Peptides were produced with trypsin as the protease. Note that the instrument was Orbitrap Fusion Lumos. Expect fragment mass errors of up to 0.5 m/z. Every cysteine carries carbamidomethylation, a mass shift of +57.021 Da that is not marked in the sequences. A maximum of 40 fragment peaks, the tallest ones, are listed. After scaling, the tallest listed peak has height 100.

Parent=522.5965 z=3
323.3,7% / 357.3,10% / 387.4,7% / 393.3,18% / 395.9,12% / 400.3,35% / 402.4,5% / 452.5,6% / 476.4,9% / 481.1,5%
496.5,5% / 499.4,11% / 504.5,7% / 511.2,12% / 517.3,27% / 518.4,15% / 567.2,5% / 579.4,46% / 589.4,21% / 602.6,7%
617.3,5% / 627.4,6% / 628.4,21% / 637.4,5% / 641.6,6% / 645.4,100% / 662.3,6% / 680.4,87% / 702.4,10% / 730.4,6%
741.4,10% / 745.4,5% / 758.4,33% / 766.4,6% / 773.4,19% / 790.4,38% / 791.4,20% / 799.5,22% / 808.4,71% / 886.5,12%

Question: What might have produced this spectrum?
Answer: {"KCLNEIQTGEFAR": "99%"}

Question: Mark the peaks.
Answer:
- 393.3: y3+
- 579.4: y5+
- 680.4: y6+
- 808.4: y7+
- 402.4: b3+
- 645.4: b5+
- 323.3: b5++
- 758.4: b6+
- 886.5: b7+
- 662.3: y6-H2O+
- 395.9: y7-H2O++
- 499.4: b4-NH3+
- 627.4: b5-H2O+
- 628.4: b5-NH3+
- 741.4: b6-NH3+

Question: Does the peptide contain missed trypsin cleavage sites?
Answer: 1 skipped, after K1.

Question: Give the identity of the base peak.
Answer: At m/z 645.4: b5+, corresponding to the first 5 residues (KCLNE), charge 1+.

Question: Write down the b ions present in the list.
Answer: b3, b5, b6 and b7.

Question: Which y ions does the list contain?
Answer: y3, y5, y6 and y7.